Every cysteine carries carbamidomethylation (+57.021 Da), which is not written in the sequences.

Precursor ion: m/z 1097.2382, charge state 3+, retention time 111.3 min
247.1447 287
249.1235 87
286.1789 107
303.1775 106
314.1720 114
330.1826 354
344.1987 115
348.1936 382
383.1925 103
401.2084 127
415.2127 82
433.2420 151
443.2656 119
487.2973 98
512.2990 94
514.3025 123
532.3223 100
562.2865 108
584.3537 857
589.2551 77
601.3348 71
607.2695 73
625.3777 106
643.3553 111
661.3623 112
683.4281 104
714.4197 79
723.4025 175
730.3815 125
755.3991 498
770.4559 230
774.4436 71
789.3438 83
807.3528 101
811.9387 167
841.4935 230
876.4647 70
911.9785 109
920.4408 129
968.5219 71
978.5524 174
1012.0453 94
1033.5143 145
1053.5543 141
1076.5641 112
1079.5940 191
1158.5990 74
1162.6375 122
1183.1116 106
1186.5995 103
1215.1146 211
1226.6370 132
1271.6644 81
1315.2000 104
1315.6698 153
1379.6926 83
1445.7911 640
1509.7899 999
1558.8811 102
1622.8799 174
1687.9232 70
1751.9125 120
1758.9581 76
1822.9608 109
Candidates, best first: {"VFTLAESLGGYESLAELPSVM[+15.9949]THASVPALQR": "90%"}
PTMs: oxidation on M21; Calculated monoisotopic mass: 3288.6700 Da; Intensity explained: 79%; Bond coverage: 23 of 30; Protein: cystathionine gamma-lyase (692801, Q2F6B7); Position in protein: 329-359; Species: Bombyx mori; Neutral mass: 3288.693 Da; Stretches of unproven order: V1-F2, L4-A5, G10-Y11, P18-V20, A28-L29, Q30-R31
Marked peaks: 247.14 b(2); 249.12 int. FT; 286.18 int. TLA; 303.18 y(2); 314.17 int. LAE; 330.18 b(3)-18; 348.19 b(3); 443.27 b(4)-18; 487.30 y(4); 514.30 b(5)-18; 532.32 b(5); 584.35 y(5); 643.36 b(6)-18; 661.36 b(6); 683.43 y(6); 723.40 y(14)-64^2+; 730.38 b(7)-18; 755.40 y(14)^2+; 770.46 y(7); 811.94 y(15)^2+; 841.49 y(8); 876.46 y(16)^2+; 911.98 y(17)^2+; 968.52 y(18)^2+; 978.55 y(9); 1012.05 y(19)^2+; 1076.56 y(20)^2+; 1079.59 y(10); 1162.64 y(11)-64; 1183.11 y(23)-64^2+; 1186.60 y(22)^2+; 1215.11 y(23)^2+; 1226.64 y(11); 1271.66 y(24)^2+; 1379.69 y(26)^2+; 1445.79 y(14)-64; 1509.79 y(14); 1558.88 y(15)-64; 1622.88 y(15); 1687.92 y(16)-64; 1751.91 y(16); 1758.96 y(17)-64; 1822.96 y(17)

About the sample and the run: Source organism: Bombyx mori. Experimental condition: material: whole animal; time: pupa, day 3 post-pupation; stage: pupa. The digestion used trypsin. Spectra were acquired by HCD fragmentation; the instrument was Orbitrap Exploris 480.